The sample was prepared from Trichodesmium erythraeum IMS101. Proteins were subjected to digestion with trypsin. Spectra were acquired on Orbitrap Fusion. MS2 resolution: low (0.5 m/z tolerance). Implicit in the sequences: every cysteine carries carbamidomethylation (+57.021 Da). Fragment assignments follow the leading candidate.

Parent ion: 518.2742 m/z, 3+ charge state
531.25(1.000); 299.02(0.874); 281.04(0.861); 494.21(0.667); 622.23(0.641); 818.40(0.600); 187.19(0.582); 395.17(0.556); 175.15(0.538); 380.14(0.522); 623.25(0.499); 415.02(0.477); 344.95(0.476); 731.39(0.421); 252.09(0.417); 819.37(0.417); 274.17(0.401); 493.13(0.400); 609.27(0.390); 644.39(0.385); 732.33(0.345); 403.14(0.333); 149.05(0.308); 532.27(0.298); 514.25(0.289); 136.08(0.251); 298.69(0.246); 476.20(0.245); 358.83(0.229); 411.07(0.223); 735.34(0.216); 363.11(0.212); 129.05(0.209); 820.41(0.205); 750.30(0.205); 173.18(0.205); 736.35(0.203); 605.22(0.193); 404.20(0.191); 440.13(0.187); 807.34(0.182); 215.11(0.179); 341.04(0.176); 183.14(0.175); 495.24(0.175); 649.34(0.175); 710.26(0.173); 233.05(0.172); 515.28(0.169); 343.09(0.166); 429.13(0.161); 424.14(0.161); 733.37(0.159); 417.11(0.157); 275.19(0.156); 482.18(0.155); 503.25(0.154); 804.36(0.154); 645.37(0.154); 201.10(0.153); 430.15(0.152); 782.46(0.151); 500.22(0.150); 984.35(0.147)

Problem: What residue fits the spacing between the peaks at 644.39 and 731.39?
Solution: The gap is 87.00, which matches serine (S), residue mass 87.03.

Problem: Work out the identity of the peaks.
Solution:
m/z 175.15: y1
m/z 252.09: b2
m/z 274.17: y2
m/z 363.11: b3-NH3
m/z 380.14: b3
m/z 403.14: y3
m/z 476.20: b4-NH3
m/z 493.13: b4
m/z 514.25: y4-NH3
m/z 531.25: y4
m/z 532.27: y4 M+1
m/z 605.22: b5-NH3
m/z 622.23: b5
m/z 644.39: y5
m/z 645.37: y5 M+1
m/z 731.39: y6
m/z 735.34: b6
m/z 804.36: b7-H2O
m/z 818.40: y7

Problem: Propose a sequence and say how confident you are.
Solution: NHQIELSSLQEVR, 99%

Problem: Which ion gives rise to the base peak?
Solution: The peak at m/z 531.25 is the ion y4, which here means the last 4 residues (QEVR), charge 1+.

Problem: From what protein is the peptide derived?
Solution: Uncharacterized protein (Tery_0151, Q11A28), residues 235 to 247.